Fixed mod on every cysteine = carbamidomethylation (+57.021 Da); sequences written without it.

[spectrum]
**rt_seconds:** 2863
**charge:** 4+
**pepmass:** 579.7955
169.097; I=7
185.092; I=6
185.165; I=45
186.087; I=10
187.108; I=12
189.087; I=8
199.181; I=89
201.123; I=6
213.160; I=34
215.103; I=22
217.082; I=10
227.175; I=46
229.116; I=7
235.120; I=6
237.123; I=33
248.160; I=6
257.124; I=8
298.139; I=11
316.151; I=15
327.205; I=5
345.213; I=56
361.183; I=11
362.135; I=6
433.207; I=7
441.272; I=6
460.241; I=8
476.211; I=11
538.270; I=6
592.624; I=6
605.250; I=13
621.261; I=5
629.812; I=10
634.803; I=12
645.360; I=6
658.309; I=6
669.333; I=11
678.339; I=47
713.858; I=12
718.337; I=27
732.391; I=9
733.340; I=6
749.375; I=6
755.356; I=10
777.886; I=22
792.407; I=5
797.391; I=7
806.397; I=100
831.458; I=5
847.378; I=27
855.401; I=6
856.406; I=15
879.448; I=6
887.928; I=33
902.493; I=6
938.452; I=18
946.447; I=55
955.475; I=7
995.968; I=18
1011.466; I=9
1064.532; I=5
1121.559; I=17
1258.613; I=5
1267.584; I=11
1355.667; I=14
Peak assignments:
248.160	y2
345.213	y3
460.241	y4
645.360	y6
732.391	y7
1064.532	y11
1121.559	y12
1258.613	y13
629.812	y13++
1355.667	y14
678.339	y14++
713.858	y15++
749.375	y16++
777.886	y17++
806.397	y18++
887.928	y19++
938.452	y20++
995.968	y21++
227.175	b2
441.272	b4
327.205	y3-H2O
669.333	y14-H2O++
797.391	y18-H2O++
199.181	a2
169.097	int AP
185.165	int IV-CO
186.087	int GGA
187.108	int VD-CO
189.087	int DT-CO
213.160	int IV
215.103	int VD
217.082	int DT
235.120	int PH
257.124	int GGAA
298.139	int VDT-H2O
316.151	int VDT
Assignment: IIVDTYGGAAPHGGGAFSGKDPTK (0.99)
Modified residues: none | Elemental formula: C103H158N28O33 | Matched intensity: 69% | Bond coverage: 17 of 23 | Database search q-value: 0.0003 | Order not fixed by the main ion series: G14-F17, G19-K20, T23-K24

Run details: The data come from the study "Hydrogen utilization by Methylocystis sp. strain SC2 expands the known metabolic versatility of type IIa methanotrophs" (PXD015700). Source species: Methylocystis hydrogenophila. Sample conditions: strain: SC2; material: cells. Proteolysis was carried out with trypsin. The spectra were recorded on Q Exactive.